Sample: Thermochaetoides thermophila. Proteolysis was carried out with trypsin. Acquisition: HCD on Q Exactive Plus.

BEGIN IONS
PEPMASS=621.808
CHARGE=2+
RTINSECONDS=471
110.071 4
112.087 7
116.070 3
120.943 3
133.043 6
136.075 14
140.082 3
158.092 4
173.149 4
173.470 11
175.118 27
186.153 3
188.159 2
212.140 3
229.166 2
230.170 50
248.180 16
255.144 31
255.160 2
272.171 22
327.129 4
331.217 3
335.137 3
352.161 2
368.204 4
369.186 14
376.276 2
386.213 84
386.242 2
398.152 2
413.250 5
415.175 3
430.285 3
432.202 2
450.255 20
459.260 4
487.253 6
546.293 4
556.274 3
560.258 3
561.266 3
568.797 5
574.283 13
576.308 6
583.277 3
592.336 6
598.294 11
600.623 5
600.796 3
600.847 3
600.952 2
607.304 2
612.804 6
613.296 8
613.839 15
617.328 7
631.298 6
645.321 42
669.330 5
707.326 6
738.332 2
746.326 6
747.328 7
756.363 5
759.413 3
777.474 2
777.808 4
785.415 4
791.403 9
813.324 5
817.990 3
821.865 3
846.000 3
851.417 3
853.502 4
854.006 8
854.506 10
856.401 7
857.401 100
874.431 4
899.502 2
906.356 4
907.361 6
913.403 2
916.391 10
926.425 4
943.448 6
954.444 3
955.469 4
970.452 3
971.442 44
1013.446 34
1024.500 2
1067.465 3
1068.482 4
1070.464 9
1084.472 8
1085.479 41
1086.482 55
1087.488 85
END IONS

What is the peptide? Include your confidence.
(tmt)-PC(cam)SAPDNPR (confident, 99%)

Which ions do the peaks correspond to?
112.087 Imm-R-NH3, 133.043 Imm-C(cam), 158.092 y1-NH3, 175.118 y1, 230.170 tag ion, 255.144 y2-NH3, 272.171 y2, 327.129 internal PDN, 368.204 y3-H2O, 369.186 y3-NH3, 386.213 y3, 459.260 a2, 487.253 b2, 546.293 a3, 556.274 b3-H2O, 574.283 b3, 598.294 y5, 612.804 prec-H2O^2+, 613.296 prec-NH3^2+, 617.328 a4, 645.321 b4, 669.330 y6, 756.363 y7, 857.401 b6, 916.391 y8, 943.448 a7, 971.442 b7

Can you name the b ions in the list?
b2, b3, b4, b6 and b7.

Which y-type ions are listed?
y1, y2, y3, y5, y6, y7 and y8.

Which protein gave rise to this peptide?
Phosphatidylserine decarboxylase proenzyme 2 (PSD2, G0SDP0, Chaetomium thermophilum), residues 854 to 862.